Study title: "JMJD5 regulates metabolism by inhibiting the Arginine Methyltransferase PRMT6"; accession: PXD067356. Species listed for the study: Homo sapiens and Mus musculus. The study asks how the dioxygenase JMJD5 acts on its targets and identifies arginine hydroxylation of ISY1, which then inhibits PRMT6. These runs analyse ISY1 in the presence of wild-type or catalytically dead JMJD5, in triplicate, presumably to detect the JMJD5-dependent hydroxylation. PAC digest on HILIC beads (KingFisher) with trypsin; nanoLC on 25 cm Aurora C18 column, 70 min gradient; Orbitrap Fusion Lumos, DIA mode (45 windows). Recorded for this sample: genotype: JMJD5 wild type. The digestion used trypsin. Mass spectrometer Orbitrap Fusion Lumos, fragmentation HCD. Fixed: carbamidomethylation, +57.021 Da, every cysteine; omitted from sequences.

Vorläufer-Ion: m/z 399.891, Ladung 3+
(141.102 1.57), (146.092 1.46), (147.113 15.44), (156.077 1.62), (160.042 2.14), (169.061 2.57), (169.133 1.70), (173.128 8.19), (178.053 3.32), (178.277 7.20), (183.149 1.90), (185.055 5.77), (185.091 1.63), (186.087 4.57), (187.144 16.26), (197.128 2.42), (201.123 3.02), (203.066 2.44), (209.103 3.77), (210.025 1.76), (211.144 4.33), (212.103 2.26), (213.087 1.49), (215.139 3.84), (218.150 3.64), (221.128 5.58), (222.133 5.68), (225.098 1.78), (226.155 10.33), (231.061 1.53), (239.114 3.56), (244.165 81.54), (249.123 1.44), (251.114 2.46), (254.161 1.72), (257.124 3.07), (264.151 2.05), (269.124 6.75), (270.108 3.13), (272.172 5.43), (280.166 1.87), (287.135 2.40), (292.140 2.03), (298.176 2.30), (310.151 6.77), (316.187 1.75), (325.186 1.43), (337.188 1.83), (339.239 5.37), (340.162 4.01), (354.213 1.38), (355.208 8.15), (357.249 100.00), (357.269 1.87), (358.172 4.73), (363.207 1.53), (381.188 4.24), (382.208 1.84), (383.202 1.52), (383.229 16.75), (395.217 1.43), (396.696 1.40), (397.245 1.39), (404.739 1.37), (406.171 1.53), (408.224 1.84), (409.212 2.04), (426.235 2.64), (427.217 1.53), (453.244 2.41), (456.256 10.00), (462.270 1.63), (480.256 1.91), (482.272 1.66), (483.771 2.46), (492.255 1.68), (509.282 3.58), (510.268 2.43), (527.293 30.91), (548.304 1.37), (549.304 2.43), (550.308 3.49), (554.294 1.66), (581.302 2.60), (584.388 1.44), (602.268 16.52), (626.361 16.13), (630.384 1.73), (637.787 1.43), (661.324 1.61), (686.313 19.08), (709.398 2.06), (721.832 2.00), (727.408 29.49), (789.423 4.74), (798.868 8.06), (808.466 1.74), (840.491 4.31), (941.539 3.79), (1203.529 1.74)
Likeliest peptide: AGQTITVATHAK (0.99)
Cleavages seen: 9 of 11
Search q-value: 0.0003
Organism: Homo sapiens
Measured neutral mass: 1196.651 Da
Annotated peaks:
mz,ion
147.113,y1
218.150,y2
355.208,y3
456.256,y4
527.293,y5
264.151,y5^2
626.361,y6
727.408,y7
840.491,y8
941.539,y9
257.124,b3
358.172,b4
201.123,y2-NH3
509.282,y5-H2O
510.268,y5-NH3
709.398,y7-H2O
462.270,y9-H2O^2
239.114,b3-H2O
340.162,b4-H2O
453.244,b5-H2O
554.294,b6-H2O
269.124,GQT-H2O internal
287.135,GQT internal
292.140,ATH-H2O internal
298.176,TIT-H2O internal
310.151,ATH internal
316.187,TIT internal
381.188,ATHA internal